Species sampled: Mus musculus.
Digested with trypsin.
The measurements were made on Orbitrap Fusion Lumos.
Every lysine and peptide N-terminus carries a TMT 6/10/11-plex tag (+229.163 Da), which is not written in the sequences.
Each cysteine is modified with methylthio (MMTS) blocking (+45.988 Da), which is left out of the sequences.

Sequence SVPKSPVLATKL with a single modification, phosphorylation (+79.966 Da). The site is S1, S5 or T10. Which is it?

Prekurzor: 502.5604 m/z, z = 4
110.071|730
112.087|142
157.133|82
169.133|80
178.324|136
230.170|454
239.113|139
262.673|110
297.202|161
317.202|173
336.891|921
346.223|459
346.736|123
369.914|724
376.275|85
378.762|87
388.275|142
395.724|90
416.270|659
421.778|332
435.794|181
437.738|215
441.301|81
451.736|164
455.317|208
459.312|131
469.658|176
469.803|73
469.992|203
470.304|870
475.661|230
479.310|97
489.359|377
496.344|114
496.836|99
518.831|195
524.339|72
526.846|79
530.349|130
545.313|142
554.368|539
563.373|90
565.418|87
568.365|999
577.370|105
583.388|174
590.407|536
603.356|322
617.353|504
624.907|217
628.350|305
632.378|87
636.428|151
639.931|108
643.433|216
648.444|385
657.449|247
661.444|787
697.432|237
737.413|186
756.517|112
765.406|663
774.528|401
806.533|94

Ion evidence (b1 at 317.202, b2 at 416.270 and b4 2+ at 435.794) fits S5, not S1. The fragment evidence, y3 at 590.407, b7 2+ at 617.353 and y4 at 661.444, agrees with S5 but not with T10. Assigned site S5: SVPKS(+79.97)PVLATKL.

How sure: confident, 99%
Peak identities:
489.36,y2 +KL
590.41,y3 +T
661.44,y4 +A
774.53,y5 +L
317.20,b1 +S
416.27,b2 +V
435.79,b4 2+ +PK
617.35,b7 2+ +S(+79.97)PV
643.43,y4-H2O
756.52,y5-H2O
378.76,y5-H2O 2+
470.30,b5-H3PO4 2+
518.83,b6-H3PO4 2+
568.37,b7-H3PO4 2+
624.91,b8-H3PO4 2+
388.28,a2
530.35,int ATK
230.17,whole tag